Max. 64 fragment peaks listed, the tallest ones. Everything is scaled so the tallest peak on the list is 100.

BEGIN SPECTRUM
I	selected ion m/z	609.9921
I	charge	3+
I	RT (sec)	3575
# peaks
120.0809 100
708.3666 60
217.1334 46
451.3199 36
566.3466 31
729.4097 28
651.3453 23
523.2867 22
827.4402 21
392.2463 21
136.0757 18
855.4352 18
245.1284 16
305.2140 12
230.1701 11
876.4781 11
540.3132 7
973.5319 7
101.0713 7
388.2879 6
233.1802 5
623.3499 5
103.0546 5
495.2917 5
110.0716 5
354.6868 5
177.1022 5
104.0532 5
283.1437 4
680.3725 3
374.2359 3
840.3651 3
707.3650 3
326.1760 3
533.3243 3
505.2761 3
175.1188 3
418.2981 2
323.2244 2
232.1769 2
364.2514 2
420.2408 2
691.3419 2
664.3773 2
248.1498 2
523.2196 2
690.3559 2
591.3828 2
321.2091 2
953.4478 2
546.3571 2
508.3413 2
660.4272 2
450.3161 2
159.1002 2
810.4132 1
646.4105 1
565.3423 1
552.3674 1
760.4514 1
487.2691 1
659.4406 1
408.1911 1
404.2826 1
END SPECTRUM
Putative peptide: [+304.2071]-SMQGFPFYDK[+304.2071]
Match confidence: 99%
Formula: C73[13C]14H128N14[15N]4O22S; Theoretical neutral mass: 1826.9522 Da; Explained intensity: 82%; Backbone bonds with an ion: 9 of 9; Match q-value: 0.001; Protein match: U1 small nuclear ribonucleoprotein A (SNRPA, P09012); Protein positions: 71-80; Protein's organism: Homo sapiens; Neutral mass: 1826.954 Da; Stretches of unproven order: none
Assigned peaks: 101.0713 -> immonium Q | 104.0532 -> immonium M | 120.0809 -> immonium F | 136.0757 -> immonium Y | 217.1334 -> internal-FP-CO | 245.1284 -> internal-FP | 305.2140 -> tag ion | 364.2514 -> a1 | 392.2463 -> b1 | 408.1911 -> internal-PFY | 451.3199 -> y1 | 487.2691 -> y5++ | 495.2917 -> a2 | 505.2761 -> b2-H2O | 523.2196 -> internal-PFYD | 523.2867 -> b2 | 566.3466 -> y2 | 623.3499 -> a3 | 651.3453 -> b3 | 680.3725 -> a4 | 690.3559 -> b4-H2O | 691.3419 -> b4-NH3 | 708.3666 -> b4 | 729.4097 -> y3 | 827.4402 -> a5 | 855.4352 -> b5 | 876.4781 -> y4 | 973.5319 -> y5

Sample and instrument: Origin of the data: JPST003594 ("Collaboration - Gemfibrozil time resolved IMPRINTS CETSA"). The sample originates from Homo sapiens. Recorded for this sample: strain: PC3; fraction: 17. Protease used: trypsin. Instrument used: Q Exactive. Fragmentation used: HCD.